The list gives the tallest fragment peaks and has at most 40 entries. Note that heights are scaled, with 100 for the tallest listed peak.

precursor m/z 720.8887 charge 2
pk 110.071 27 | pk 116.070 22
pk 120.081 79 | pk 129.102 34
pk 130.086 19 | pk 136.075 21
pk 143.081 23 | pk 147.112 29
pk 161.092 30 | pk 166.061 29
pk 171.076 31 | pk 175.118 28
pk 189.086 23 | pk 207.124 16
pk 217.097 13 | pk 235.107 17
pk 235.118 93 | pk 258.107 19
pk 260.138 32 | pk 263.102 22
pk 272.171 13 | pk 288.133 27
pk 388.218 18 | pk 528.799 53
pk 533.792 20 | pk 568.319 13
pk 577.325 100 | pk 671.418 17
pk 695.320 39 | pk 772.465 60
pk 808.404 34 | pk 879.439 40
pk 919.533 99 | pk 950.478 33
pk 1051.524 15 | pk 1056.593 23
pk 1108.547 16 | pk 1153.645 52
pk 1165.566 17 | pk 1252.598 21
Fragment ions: 175.118 = y1+, 272.171 = y2+, 671.418 = y6+, 772.465 = y7+, 919.533 = y8+, 1056.593 = y9+, 528.799 = y9++, 1153.645 = y10+, 577.325 = y10++, 288.133 = b2+, 568.319 = y10-H2O++, 260.138 = a2+, 207.124 = PH-CO internal, 235.118 = PH internal, 110.071 = immonium H, 120.081 = immonium F
Top hit: TWPHFTATVKPR
Confidence: 0.99
Modifications: none; Monoisotopic mass: 1439.7674 Da; Error: -3.1 ppm; Share of listed intensity explained: 56%; Cleavages seen: 7 of 11; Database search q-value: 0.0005; Protein: N-acetylmuramoyl-L-alanine amidase (PGLYRP2, Q96PD5); Location: 541-552; Organism: Homo sapiens; Precursor neutral mass: 1439.763 Da; Stretches of unproven order: T1-W2, A7-K10

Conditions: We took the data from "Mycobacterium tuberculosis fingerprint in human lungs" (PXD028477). Species in the dataset: Homo sapiens and Mycobacterium tuberculosis H37Rv. Recorded for this sample: material: exhaled breath condensate; extract: total protein, trypsin digest. Protease for the digest: trypsin. Measured on Q Exactive HF-X.